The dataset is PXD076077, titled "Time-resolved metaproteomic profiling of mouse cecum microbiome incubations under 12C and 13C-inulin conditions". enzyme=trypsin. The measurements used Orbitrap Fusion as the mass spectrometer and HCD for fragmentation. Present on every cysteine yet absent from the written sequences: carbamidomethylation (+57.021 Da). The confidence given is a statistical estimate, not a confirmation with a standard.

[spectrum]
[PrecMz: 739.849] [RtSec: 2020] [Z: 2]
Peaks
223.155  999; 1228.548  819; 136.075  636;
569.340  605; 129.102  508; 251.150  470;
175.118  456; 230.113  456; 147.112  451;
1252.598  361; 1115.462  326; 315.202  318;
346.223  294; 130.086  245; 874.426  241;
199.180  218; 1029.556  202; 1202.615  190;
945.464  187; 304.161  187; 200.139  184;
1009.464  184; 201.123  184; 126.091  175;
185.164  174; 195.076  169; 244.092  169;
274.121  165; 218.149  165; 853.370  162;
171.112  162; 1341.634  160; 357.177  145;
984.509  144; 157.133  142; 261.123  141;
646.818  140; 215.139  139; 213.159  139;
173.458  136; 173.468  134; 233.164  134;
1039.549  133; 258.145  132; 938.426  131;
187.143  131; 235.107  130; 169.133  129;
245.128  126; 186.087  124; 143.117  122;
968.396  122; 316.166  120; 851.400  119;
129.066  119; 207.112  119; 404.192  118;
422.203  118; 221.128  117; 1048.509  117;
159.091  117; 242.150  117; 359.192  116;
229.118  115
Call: HILFDQYEEER
Match confidence: 0.99
Also possible: none
Share of listed intensity explained: 32%
Bond coverage: 7 of 10
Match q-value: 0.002
Measured neutral mass: 1477.683 Da
Residues whose order the peaks leave open: Q6-E9
Peak labels:
- 175.118: y1
- 304.161: y2
- 853.370: y6
- 968.396: y7
- 1115.462: y8
- 1228.548: y9
- 1341.634: y10
- 251.150: b2
- 346.223: b3-H2O
- 223.155: a2
- 136.075: imm Y